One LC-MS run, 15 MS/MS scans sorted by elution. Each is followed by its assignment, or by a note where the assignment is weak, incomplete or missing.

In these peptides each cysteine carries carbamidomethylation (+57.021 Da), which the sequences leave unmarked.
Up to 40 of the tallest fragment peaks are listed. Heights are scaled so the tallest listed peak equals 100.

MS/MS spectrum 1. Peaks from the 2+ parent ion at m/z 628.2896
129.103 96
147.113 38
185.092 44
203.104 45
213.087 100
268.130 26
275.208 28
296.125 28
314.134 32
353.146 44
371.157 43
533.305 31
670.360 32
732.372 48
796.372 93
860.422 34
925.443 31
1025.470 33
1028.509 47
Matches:
#1 ETTGAGMM[+15.9949]DAKK (55%)
#2 ETTGAGM[+15.9949]MDAKK (35%)
Protein match: Elongation factor Ts (tsf, A1B8E8); Organism: Paracoccus denitrificans; Measured neutral mass: 1254.565 Da
Peaks accounted for, assuming the first:
b2-H2O 213.087
y1-H2O 129.103
y7 796.372
y7-CH4SO 732.372
a2 203.104
b4-H2O 371.157
y1 147.113
y10 1025.470
b3-H2O 314.134
y2 275.208

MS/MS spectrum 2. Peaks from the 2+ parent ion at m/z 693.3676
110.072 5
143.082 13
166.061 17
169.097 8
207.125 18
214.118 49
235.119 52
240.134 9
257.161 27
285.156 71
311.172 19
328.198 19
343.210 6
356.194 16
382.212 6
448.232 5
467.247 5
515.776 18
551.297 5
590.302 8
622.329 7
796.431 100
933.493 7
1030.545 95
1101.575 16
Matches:
#1 AAAAAPHPVQEAPR (90%)
Calculated monoisotopic mass: 1384.7211 Da; Mass error: -0.4 ppm; Intensity explained: 95%; Measured neutral mass: 1384.721 Da; Residues whose order the peaks leave open: P8-E11, A12-R14
Peaks accounted for:
y7 796.431
y9 1030.545
b4 285.156
internal-PH 235.119
b3 214.118
a4 257.161
a5 328.198
internal-AAAP 311.172
y9++ 515.776
internal-PH-CO 207.125
b5 356.194
y10 1101.575
b2 143.082
internal-AAP 240.134
b7 590.302
internal-AP 169.097
y12++ 622.329
y8 933.493
y3 343.210
y8++ 467.247
immonium H 110.072
y10++ 551.297

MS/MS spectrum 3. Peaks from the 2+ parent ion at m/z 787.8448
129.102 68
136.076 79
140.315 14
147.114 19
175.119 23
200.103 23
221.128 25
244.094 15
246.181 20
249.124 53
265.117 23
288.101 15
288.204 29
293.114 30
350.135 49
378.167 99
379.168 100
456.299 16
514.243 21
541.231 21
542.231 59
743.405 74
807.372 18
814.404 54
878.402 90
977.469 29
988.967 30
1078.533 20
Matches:
#1 YEGM[+15.9949]TVAEM[+15.9949]QDLR (99%)
Calculated monoisotopic mass: 1573.6752 Da; Mass error: -0.1 ppm; Intensity explained: 40%; Protein match: Large ribosomal subunit protein uL10 (rplJ, A1B013); Organism: Paracoccus denitrificans; Measured neutral mass: 1573.675 Da; Residues whose order the peaks leave open: Y1-E2, E8-D11
Peaks accounted for:
y7 878.402
immonium Y 136.076
y7-CH4SO 814.404
b3 350.135
b2 293.114
y8 977.469
y2 288.204
y1 175.119
a2 265.117
y9 1078.533
y6 807.372

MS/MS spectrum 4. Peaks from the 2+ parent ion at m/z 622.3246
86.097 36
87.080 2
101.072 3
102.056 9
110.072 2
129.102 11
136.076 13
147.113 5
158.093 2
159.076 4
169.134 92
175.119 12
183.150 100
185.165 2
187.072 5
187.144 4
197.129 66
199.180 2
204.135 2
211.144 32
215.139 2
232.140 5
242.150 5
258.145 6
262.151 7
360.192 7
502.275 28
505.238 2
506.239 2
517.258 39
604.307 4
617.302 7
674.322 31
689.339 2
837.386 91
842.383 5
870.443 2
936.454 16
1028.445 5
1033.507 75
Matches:
#1 PIPVYGDGGNVR (90%)
Calculated monoisotopic mass: 1242.6357 Da; Mass error: -0.8 ppm; Intensity explained: 87%; Measured neutral mass: 1242.635 Da; Residues whose order the peaks leave open: P1-I2, G8-V11
Peaks accounted for:
a2 183.150
internal-PV-CO 169.134
y8 837.386
y10 1033.507
internal-PV 197.129
y10++ 517.258
immonium L/I 86.097
b2 211.144
y7 674.322
y5 502.275
y9 936.454
immonium Y 136.076
y1 175.119
internal-PVY 360.192
y6 617.302
y1-NH3 158.093

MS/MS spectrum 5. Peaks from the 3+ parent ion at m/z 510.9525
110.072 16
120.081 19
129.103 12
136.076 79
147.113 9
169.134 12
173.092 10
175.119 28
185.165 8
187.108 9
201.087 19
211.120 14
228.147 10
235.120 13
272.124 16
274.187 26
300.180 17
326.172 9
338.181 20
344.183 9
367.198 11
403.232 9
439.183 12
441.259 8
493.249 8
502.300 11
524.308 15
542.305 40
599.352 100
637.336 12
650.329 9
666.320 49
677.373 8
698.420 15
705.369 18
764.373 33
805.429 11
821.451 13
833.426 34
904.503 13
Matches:
#1 RVGGATYQVPVEVR (90%)
Calculated monoisotopic mass: 1529.8314 Da; Mass error: +2.8 ppm; Intensity explained: 55%; Measured neutral mass: 1529.836 Da; Residues whose order the peaks leave open: R1-A5
Peaks accounted for:
y5 599.352
immonium Y 136.076
b6 542.305
b8 833.426
y1 175.119
y2 274.187
b7 705.369
y5++ 300.180
y6 698.420
a8 805.429
y4 502.300
internal-AT 173.092
internal-PVE 326.172
y3 403.232
b7-H2O++ 344.183
a7 677.373
b5 441.259

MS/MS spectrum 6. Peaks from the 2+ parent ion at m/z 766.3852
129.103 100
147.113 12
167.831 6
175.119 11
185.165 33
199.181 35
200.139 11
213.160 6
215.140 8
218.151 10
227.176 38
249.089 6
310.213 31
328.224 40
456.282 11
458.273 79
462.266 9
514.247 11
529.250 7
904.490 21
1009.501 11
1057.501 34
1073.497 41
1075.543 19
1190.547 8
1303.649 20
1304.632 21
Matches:
#1 ILTMPANAM[+15.9949]DPSVR (75%)
#2 ILTM[+15.9949]PANAMDPSVR (10%)
Protein match: Periplasmic binding protein (Pden_1362, A1B1R9); Organism: Paracoccus denitrificans; Measured neutral mass: 1530.756 Da
Peaks accounted for, assuming the first:
y4 458.273
y10 1073.497
b3 328.224
b2 227.176
a2 199.181
b3-H2O 310.213
y1 175.119
internal-LT 215.140

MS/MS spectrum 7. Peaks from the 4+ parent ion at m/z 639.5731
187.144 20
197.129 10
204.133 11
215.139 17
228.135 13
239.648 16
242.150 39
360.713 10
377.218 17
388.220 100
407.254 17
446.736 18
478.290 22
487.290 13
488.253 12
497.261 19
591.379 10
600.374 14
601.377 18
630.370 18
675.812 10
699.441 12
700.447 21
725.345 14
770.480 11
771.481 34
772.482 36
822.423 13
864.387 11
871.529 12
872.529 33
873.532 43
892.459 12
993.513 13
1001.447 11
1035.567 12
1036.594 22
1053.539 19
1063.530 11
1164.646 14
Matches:
#1 RLHALEGDTIVSYVHNAAAEGM[+15.9949]GK (90%)
Calculated monoisotopic mass: 2554.2598 Da; Mass error: +1.4 ppm; Intensity explained: 27%; Protein match: Elongation factor Ts (tsf, A1B8E8); Organism: Paracoccus denitrificans; Measured neutral mass: 2554.263 Da; Residues whose order the peaks leave open: R1-H3, G7-D8, S12-V14, N16-M22, G23-K24
Peaks accounted for:
b4 478.290
b9++ 497.261
b8++ 446.736
b3 407.254
b4++ 239.648
y14++ 725.345
b9 993.513
b9-H2O++ 488.253
b8 892.459
y10 1001.447
y9 864.387
y2 204.133
b6++ 360.713
b5 591.379
y13++ 675.812
Probable co-eluting peptide: LGAYTAVLVPGSK, 2+, precursor 638.37. Ions: b3 242.150, y4 388.220, y5 487.290, y6 600.374, y7 699.441, y8 770.480, y9 871.529

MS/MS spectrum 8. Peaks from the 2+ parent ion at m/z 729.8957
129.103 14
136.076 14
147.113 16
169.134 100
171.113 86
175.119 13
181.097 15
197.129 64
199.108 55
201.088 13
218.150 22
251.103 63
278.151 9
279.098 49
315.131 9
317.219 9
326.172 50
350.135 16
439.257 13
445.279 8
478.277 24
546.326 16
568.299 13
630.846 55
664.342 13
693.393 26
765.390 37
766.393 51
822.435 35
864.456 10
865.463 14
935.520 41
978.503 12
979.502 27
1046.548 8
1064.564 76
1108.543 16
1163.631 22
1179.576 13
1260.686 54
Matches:
#1 PTPVELEFTQVAK (90%)
Calculated monoisotopic mass: 1457.7766 Da; Mass error: +0.2 ppm; Intensity explained: 71%; Measured neutral mass: 1457.777 Da; Residues whose order the peaks leave open: P1-T2
Peaks accounted for:
internal-PV-CO 169.134
a2 171.113
y9 1064.564
internal-PV 197.129
b2 199.108
y11++ 630.846
y11 1260.686
b7 766.393
internal-PVE 326.172
y8 935.520
y7 822.435
y6 693.393
y10 1163.631
y2 218.150
y5 546.326
y1 147.113
b2-H2O 181.097
y1-H2O 129.103
internal-PVEL 439.257
internal-PVELE 568.299
b3-H2O 278.151
y3 317.219
y4 445.279
y9-H2O 1046.548
Probable co-eluting peptide: DYAENVTADFGVR, 2+, precursor 728.84. Ions: y1 175.119, b2 279.098, b3 350.135, y4 478.277, y6 664.342, y7 765.390, y8 864.456, y9 978.503

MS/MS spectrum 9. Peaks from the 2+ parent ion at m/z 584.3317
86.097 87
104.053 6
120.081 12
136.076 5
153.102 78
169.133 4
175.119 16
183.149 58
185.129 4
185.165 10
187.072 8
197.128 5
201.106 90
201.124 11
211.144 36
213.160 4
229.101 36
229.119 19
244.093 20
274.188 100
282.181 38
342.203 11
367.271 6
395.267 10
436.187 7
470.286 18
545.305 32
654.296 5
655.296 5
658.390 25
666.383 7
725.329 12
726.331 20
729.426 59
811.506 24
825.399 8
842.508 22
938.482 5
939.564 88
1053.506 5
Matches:
#1 PMPLALGVDVR (90%)
Calculated monoisotopic mass: 1166.6482 Da; Mass error: +0.6 ppm; Intensity explained: 71%; Measured neutral mass: 1166.649 Da; Residues whose order the peaks leave open: P1-M2, G7-D9
Peaks accounted for:
y2 274.188
a2 201.106
y9 939.564
immonium L/I 86.097
y7 729.426
internal-PL-CO 183.149
internal-PLA 282.181
b2 229.101
internal-PL 211.144
y5 545.305
y6 658.390
y8 842.508
y9++ 470.286
y1 175.119
internal-PLAL 395.267
immonium M 104.053
internal-LA 185.129
Probable co-eluting peptide: IDLVAAFCEK, 2+, precursor 583.30. Ions: b2 229.119, b3 342.203, y3 436.187, y5 654.296, y6 725.329

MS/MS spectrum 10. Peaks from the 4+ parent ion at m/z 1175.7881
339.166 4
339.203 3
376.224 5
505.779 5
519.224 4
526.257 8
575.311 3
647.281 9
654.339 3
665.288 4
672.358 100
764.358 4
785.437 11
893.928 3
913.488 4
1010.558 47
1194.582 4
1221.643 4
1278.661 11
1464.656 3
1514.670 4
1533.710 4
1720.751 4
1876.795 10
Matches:
#1 [-17.0265]-QGVAVEHVHM[+15.9949]LDHQVPPGIYPDMRDHGWDRDDWPDGLWPK (25%)
#2 [-17.0265]-QGVAVEHVHMLDHQVPPGIYPDM[+15.9949]RDHGWDRDDWPDGLWPK (20%)
#3 GTYQSGAVAQNGIFNNASQHWNHAQFWEM[+15.9949]MGPNPGAIPGELEK (20%)
Measured neutral mass: 4699.123 Da
Peaks accounted for, assuming the first:
b4 339.166

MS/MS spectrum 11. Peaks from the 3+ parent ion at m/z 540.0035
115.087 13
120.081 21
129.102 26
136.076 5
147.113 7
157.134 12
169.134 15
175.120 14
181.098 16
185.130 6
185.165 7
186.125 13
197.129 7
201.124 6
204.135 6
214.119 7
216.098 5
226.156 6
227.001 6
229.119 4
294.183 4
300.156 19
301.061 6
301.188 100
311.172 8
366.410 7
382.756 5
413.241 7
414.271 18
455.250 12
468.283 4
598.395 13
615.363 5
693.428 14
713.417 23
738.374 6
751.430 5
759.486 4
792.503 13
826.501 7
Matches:
#1 PKPVGTLVLDALLPGK (90%)
Calculated monoisotopic mass: 1616.9865 Da; Mass error: +1.3 ppm; Intensity explained: 68%; Measured neutral mass: 1616.989 Da; Residues whose order the peaks leave open: P1-K2, P3-L7, A11-L12
Peaks accounted for:
y3 301.188
y1-H2O 129.102
y7 713.417
internal-LDA 300.156
y4 414.271
internal-PV-CO 169.134
b7 693.428
b8 792.503
y6 598.395
y2-H2O 186.125
internal-AL-CO 157.134
y1 147.113
y8 826.501
internal-PV 197.129
internal-LDAL 413.241
y2 204.135
b2 226.156
internal-AL 185.130
internal-LD-CO 201.124
internal-LD 229.119
internal-PVGTL 468.283

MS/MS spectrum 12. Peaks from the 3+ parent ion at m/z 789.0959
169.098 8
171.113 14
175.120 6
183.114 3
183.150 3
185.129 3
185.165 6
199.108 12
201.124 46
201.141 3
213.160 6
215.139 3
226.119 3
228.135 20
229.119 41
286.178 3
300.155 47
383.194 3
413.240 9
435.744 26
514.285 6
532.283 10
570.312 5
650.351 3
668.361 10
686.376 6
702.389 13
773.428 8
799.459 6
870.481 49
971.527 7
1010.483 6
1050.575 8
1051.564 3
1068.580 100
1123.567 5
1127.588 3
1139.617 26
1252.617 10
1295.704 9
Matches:
#1 DIAITTALAEAGVAPTPAGIAQSAR (90%)
Calculated monoisotopic mass: 2364.2649 Da; Mass error: +0.4 ppm; Intensity explained: 91%; Measured neutral mass: 2364.266 Da; Residues whose order the peaks leave open: D1-I2, T6-A7, E10-A11, G19-I20, A21-A24
Peaks accounted for:
y11 1068.580
b9 870.481
b3 300.155
a2 201.124
b2 229.119
y12 1139.617
y9++ 435.744
internal-AGV 228.135
internal-VA 171.113
y7 702.389
internal-PT 199.108
y5 532.283
b7-H2O 668.361
b4 413.240
y14 1295.704
internal-AP 169.098
y11-H2O 1050.575
y8 773.428
y10 971.527
y1 175.120
b5 514.285
b8 799.459
b7 686.376
y12++ 570.312
internal-IA 185.129
internal-PAG 226.119
b12 1127.588
y11-NH3 1051.564
internal-AIT 286.178
internal-IT 215.139

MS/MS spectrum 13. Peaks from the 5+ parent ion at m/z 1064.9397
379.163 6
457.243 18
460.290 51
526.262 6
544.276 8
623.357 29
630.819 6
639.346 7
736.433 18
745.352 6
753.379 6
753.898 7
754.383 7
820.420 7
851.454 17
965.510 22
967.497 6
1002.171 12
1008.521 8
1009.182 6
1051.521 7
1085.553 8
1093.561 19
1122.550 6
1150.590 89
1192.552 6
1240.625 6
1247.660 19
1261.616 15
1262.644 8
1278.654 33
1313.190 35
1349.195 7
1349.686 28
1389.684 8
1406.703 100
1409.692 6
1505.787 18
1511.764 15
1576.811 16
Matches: unassigned
Measured neutral mass: 5319.662 Da

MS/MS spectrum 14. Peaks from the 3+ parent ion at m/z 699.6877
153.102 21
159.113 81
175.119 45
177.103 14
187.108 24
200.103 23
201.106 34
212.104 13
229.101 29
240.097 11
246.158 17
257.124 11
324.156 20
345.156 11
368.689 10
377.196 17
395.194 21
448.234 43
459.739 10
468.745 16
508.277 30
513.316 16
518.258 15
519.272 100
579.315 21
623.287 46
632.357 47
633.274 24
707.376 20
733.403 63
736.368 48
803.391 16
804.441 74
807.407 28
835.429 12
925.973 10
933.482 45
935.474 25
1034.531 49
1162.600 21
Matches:
#1 PMPPEALAQQTEATLAAMAR (90%)
Calculated monoisotopic mass: 2096.0394 Da; Mass error: +0.9 ppm; Intensity explained: 73%; Measured neutral mass: 2096.041 Da; Residues whose order the peaks leave open: P1-M2, P3-A6
Peaks accounted for:
y5 519.272
y8 804.441
y7 733.403
y10 1034.531
b7 736.368
y6 632.357
b6 623.287
y1 175.119
y9 933.482
y4 448.234
a2 201.106
internal-PPEAL 508.277
b2 229.101
b8 807.407
b9 935.474
internal-AQ 200.103
internal-PPEA 395.194
internal-PPEALA 579.315
y11 1162.600
internal-PPE 324.156
y3 377.196
y2 246.158
internal-QQ 257.124
y18-H2O++ 925.973

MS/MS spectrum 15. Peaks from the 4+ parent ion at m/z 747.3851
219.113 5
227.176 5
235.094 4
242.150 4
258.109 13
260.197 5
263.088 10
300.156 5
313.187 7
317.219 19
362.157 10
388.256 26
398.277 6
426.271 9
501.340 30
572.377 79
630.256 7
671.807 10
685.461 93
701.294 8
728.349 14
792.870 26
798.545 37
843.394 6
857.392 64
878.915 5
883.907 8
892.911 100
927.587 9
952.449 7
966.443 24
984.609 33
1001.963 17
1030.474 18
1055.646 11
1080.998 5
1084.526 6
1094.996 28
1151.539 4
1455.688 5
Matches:
#1 MMVMHAINREEIEEAFAGEIIALAGLK (99%)
Calculated monoisotopic mass: 2985.5126 Da; Mass error: -0.4 ppm; Intensity explained: 95%; Protein match: Elongation factor G (fusA, A1B023); Organism: Paracoccus denitrificans; Measured neutral mass: 2985.511 Da; Residues whose order the peaks leave open: M4-H5, I7-R9, L26-K27
Peaks accounted for:
b15++ 892.911
y7 685.461
y6 572.377
b14++ 857.392
y8 798.545
y10 984.609
y5 501.340
b19++ 1094.996
y4 388.256
b13++ 792.870
b16++ 966.443
y3 317.219
b18++ 1030.474
b17++ 1001.963
b12++ 728.349
internal-AGE 258.109
y11 1055.646
b3 362.157
b11++ 671.807
b2 263.088
y9 927.587
b6 701.294
b15-H2O++ 883.907
internal-ALAG 313.187
b5 630.256
b9 1084.526
internal-AF 219.113
b12 1455.688
y2 260.197
internal-GEI 300.156
internal-II 227.176
internal-LAG 242.150
a2 235.094
b20++ 1151.539

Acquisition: Derived from Paracoccus denitrificans PD1222. Sample conditions: strain: PD1222; material: cells; time: mid-exponential phase; extract: SDS lysate, tryptic peptides (SP3). Proteolysis was carried out with trypsin. Mass spectrometer: Q Exactive.